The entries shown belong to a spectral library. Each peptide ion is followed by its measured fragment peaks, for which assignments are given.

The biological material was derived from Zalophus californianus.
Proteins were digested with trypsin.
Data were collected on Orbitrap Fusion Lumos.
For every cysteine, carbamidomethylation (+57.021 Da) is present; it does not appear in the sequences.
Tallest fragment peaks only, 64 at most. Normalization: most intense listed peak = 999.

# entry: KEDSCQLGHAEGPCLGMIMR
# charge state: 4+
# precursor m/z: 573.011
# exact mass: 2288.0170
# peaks
607.309|999 [y5]
656.787|699 [b12 2+]
419.246|311 [y3]
720.395|310 [y6]
550.286|223 [y4]
739.825|200
785.330|163 [b14 2+]
175.119|160 [y1]
628.276|156 [b11 2+]
713.826|150
306.161|138 [y2]
129.102|109
528.238|107 [b9 2+]
648.276|104 [b12-NH3 2+]
289.134|101 [y2-NH3]
705.315|98 [b13 2+]
771.334|88
1055.454|84 [b9]
116.017|78
563.756|75 [b10 2+]
133.043|69 [immonium C(cam)]
647.781|68 [b12-H2O 2+]
514.238|67
110.071|60 [immonium H]
302.155|57 [internal LGM]
242.151|56 [internal QL]
861.382|55 [b7]
880.424|54 [y7]
918.405|53 [b8]
197.129|53
104.053|52 [immonium M]
215.140|50
373.174|50 [b3]
214.156|46 [internal QL-CO]
113.071|45
675.370|45
804.416|44
115.087|44
1126.505|44 [b10]
1312.558|42 [b12]
1255.543|42 [b11]
748.298|41 [b6]
217.138|41
161.074|41
870.383|38 [b16 2+]
240.135|37 [b2-H2O]
905.421|36
452.190|36
614.279|35
903.468|35
147.113|34
903.436|34
776.817|34 [b14-NH3 2+]
402.219|32 [y3-NH3]
768.341|32
136.076|32
258.093|31 [internal PC]
230.096|31 [internal PC-CO]
863.389|30
549.756|30
315.113|30 [internal GPC]
566.275|28
393.169|28
904.486|28
How sure: 0.99

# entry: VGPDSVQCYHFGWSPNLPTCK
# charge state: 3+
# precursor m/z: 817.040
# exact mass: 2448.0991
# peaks
505.246|999 [y4]
829.426|417 [y7]
799.398|359
288.204|332
307.144|327 [y2]
800.382|325
175.119|284
1159.561|258 [y10]
213.087|247 [internal PD]
916.458|210 [y8]
110.071|207 [immonium H]
1306.632|188 [y11]
270.109|181 [internal GPD]
487.235|169 [y4-H2O]
212.104|168 [internal PN]
939.423|143
120.081|140 [immonium F]
185.092|136 [internal SP]
127.086|131 [internal GP-CO]
408.192|130 [y3]
300.120|127 [internal PDS]
244.166|121
129.102|119 [a2]
618.331|117 [y5]
530.213|114
1040.977|112 [y17 2+]
171.149|104
417.247|104
155.082|102 [internal GP]
1443.690|100 [y12]
769.382|99
1084.612|97
136.076|95 [immonium Y]
643.295|91
341.129|88 [internal PTC-H2O]
282.109|87 [internal PDS-H2O]
1248.703|86
157.097|83 [b2]
1098.493|82 [y18 2+]
1102.529|81 [y9]
410.205|80
651.396|76
147.113|76 [y1]
428.216|76
757.377|75
418.176|73
325.188|73 [internal PNL]
357.143|72 [internal GPDS]
359.139|72 [internal PTC]
159.092|69 [immonium W]
101.071|67 [immonium Q]
283.141|67
438.202|67 [b5-H2O]
130.065|66
339.130|65
494.203|64
947.924|61 [y15 2+]
480.207|59
429.247|58
732.373|58 [y6]
883.900|57 [y14 2+]
199.145|57
228.135|57 [internal VQ]
1252.536|56
How sure: 0.99

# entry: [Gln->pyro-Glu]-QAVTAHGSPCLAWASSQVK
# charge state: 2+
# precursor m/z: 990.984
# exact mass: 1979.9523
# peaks
1176.550|999 [b12]
735.345|665 [b8]
159.092|632 [immonium W]
110.071|629 [immonium H]
1246.626|592 [y11]
365.184|497 [b4-H2O]
591.290|483 [b6]
648.313|453 [b7]
548.307|415 [y5]
619.343|407 [y6]
1390.677|391 [y13]
436.221|383 [b5-H2O]
563.296|321 [a6]
805.422|300 [y7]
1105.512|285 [b11]
383.193|257 [b4]
246.182|244 [y2]
129.102|237 [y1-H2O]
147.113|211 [y1]
461.270|195 [y4]
1362.633|195 [b13]
170.060|192
717.337|192 [b14 2+]
876.463|179 [y8]
1334.652|171
707.350|169 [a8]
1413.786|167
1038.547|165
357.175|164
216.099|159 [internal SQ]
1148.553|156 [a12]
1284.739|150
628.385|149
980.447|145
195.089|144 [internal HG]
101.071|136 [immonium Q]
576.267|129
442.215|129 [internal PCLA]
764.379|129 [y14 2+]
130.066|124
454.225|123 [b5]
371.175|122 [internal PCL]
339.167|121
1333.664|119 [y12]
968.630|118
1512.840|115
1433.663|112 [b14]
300.123|110
254.151|109 [a3]
756.478|106
713.333|104
1527.761|103 [y14]
159.079|103 [internal AS]
470.264|102
130.087|102 [y1-NH3]
901.414|100
1304.610|94
982.492|93
282.117|93
357.221|92
175.119|91
356.229|90 [y3-H2O]
553.265|88 [b11 2+]
345.158|88 [internal CLA]
How sure: 0.99